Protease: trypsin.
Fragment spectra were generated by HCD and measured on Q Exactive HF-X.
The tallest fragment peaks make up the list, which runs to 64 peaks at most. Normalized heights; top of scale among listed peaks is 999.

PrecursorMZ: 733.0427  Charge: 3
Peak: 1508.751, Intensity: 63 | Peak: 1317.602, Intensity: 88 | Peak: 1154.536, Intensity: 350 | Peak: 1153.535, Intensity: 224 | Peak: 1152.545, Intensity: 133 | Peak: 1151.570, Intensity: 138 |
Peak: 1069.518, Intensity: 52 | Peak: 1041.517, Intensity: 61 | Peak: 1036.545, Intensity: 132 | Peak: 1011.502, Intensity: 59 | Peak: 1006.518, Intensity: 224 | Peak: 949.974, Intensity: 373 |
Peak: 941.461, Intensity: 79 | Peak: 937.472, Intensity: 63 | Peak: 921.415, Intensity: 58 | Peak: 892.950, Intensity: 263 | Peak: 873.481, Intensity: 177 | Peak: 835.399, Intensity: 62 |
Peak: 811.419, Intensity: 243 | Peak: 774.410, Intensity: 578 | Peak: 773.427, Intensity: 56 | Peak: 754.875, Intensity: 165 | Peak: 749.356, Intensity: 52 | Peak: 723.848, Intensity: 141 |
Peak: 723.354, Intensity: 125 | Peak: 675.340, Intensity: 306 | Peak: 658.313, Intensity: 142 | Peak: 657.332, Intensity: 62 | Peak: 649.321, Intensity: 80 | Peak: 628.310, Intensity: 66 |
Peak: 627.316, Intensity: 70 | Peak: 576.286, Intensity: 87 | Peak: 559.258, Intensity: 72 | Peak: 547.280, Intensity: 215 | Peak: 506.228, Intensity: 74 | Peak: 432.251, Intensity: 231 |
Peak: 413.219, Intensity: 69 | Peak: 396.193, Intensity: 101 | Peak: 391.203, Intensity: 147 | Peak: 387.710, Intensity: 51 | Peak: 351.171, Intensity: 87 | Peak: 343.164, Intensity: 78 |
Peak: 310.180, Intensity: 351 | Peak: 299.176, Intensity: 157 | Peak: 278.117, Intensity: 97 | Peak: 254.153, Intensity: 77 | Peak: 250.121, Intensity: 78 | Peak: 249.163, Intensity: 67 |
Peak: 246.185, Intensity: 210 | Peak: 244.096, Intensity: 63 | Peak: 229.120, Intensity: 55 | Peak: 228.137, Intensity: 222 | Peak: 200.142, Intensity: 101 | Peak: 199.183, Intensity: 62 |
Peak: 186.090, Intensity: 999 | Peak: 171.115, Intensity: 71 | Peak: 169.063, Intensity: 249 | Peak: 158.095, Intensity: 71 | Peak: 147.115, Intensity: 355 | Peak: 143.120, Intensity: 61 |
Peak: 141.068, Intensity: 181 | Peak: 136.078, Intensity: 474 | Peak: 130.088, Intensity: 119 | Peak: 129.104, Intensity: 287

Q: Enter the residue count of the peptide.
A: Peptide length = 19 residues.

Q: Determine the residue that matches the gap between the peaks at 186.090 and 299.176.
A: For a gap of 113.086, the match is leucine or isoleucine (L/I), with residue mass 113.084.

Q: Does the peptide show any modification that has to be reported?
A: Yes. Reportable: deamidation on N15.

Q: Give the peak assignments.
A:
147.115  y1+
246.185  y2+
432.251  y4+
547.280  y5+
675.340  y6+
774.410  y7+
387.710  y7++
873.481  y8+
1036.545  y9+
1151.570  y10+
1508.751  y13+
754.875  y13++
811.419  y14++
892.950  y15++
949.974  y16++
1006.518  y17++
186.090  b2+
299.176  b3+
413.219  b4+
576.286  b5+
129.104  y1-H2O+
130.088  y1-NH3+
657.332  y6-H2O+
658.313  y6-NH3+
941.461  y16-NH3++
169.063  b2-NH3+
396.193  b4-NH3+
559.258  b5-NH3+
158.095  a2+
200.142  internal NL-CO
228.137  internal NL
229.120  internal EV
244.096  internal QN(+0.98)
250.121  internal NY-CO
278.117  internal NY
343.164  internal IND
391.203  internal LNY
506.228  internal YIND
136.078  Y immonium

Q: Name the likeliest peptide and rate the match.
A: ANLNYINDKDYVVQN(+0.98)GEVK - 99%

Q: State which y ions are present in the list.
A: y1, y2, y4, y5, y6, y7, y8, y9, y10, y13, y14, y15, y16 and y17.